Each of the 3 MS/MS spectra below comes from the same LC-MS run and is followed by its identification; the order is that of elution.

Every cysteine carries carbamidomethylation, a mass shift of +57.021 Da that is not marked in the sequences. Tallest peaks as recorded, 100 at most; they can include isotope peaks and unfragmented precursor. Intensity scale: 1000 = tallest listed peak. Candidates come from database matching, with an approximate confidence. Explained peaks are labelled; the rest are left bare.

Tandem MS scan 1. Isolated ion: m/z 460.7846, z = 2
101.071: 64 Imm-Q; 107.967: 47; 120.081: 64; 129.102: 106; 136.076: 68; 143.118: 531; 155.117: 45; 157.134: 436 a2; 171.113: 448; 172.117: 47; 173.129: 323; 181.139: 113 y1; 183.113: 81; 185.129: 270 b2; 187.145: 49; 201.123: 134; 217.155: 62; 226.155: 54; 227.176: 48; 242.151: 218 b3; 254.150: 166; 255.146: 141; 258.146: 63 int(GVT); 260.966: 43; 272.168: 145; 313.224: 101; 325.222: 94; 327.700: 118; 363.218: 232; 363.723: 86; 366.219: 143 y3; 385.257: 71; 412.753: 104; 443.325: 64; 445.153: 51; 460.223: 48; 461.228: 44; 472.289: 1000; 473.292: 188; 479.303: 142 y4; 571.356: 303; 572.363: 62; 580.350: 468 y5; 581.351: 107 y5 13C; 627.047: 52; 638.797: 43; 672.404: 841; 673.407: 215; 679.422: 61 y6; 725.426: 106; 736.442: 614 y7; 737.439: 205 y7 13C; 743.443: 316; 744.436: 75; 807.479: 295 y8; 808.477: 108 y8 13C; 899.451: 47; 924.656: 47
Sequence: LAGVTLGQR(+6)
Confidence: 99%
Lower-ranked matches: n/a
PTMs: a heavy SILAC label on R9

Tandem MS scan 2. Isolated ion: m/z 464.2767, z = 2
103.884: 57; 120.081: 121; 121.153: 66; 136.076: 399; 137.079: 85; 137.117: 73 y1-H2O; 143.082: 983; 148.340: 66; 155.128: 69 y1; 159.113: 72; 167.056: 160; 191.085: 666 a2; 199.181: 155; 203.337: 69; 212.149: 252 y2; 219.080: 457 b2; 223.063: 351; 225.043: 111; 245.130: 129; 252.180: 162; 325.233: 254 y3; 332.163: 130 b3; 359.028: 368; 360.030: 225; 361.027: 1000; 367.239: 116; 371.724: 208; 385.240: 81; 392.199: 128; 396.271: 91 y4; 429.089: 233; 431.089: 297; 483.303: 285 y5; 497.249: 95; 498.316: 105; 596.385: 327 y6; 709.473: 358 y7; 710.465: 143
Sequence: SMLLSAIGK(+8)
Confidence: 99%
Lower-ranked matches: n/a
PTMs: a heavy SILAC label on K9

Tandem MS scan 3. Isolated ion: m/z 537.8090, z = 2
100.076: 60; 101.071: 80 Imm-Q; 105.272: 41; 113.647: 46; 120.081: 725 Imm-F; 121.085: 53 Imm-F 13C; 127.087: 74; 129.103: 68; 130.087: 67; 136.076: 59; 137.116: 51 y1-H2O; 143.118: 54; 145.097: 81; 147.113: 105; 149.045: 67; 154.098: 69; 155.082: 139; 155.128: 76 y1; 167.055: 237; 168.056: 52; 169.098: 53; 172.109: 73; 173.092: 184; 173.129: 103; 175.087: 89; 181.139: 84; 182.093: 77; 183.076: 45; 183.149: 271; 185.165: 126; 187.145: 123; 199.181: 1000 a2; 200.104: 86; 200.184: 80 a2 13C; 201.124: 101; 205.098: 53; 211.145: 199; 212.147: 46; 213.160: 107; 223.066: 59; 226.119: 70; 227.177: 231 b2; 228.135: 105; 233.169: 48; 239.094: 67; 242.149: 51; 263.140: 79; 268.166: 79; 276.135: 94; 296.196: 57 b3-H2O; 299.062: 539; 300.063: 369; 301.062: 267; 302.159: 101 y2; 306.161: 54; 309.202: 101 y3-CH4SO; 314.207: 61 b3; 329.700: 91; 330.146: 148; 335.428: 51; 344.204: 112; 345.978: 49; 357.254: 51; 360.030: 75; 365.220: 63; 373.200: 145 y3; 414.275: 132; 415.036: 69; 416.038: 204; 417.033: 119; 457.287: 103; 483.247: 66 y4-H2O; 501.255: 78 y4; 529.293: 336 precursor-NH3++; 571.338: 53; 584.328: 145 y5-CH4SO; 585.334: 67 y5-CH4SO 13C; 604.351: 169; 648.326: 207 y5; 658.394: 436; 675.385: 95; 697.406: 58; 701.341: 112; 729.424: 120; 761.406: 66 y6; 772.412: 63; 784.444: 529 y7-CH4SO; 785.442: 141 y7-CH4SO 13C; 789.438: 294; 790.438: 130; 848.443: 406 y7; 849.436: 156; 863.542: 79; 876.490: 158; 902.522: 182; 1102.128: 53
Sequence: LISLFQAM(ox)K(+8)
Confidence: 99%
Lower-ranked matches: n/a
PTMs: oxidation on M8 and a heavy SILAC label on K9

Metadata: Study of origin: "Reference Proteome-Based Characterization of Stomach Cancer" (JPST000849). Origin (species): Homo sapiens. Recorded for this sample: strain: MKN-45; material: cells; health: stomach cancer; fraction: fraction 7. Digested with trypsin. MS instrument: Q Exactive | fragmentation: HCD.